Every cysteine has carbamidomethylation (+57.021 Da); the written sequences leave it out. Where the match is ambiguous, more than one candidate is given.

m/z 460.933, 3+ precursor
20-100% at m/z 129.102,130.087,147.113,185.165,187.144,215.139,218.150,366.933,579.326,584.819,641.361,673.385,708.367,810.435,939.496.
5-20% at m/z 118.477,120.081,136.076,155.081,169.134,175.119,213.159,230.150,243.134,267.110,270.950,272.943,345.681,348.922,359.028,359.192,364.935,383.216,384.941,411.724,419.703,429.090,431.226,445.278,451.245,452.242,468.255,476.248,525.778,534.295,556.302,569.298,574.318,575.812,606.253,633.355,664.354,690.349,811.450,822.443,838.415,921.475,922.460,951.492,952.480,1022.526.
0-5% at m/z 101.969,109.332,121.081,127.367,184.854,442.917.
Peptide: VITKEHVENLAK
Confidence: confident
Mods: none; Monoisotopic mass: 1379.7773 Da; Matched intensity: 46%; Bonds covered: 10 of 11; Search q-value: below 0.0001; From protein: Aconitate hydratase (BATR1942_07030, A0ABM5LX00); Residues: 63-74; Taxon: Bacillus atrophaeus; Order taken from the database: E5-H6
Identified fragments: {"y1-18": 129.102, "y1-17": 130.087, "y1": 147.113, "a2": 185.165, "b2": 213.159, "y2": 218.150, "internal-TKE": 359.192, "y4": 445.278, "b9^2+": 525.778, "y9^2+": 534.295, "y5-18": 556.302, "y5": 574.318, "y10-18^2+": 575.812, "y10^2+": 584.819, "y11^2+": 641.361, "y6": 673.385, "y8-18": 921.475, "y8-17": 922.460, "y8": 939.496}

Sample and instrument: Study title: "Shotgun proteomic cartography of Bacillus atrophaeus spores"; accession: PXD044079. The analysed material came from Bacillus atrophaeus ATCC 9372. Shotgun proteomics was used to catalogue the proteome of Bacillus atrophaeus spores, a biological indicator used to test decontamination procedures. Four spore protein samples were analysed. The sample: strain: ATCC 9372; material: spores; extract: SDS-PAGE single band, trypsin digest. Protease: trypsin. MS/MS acquired on Q Exactive HF.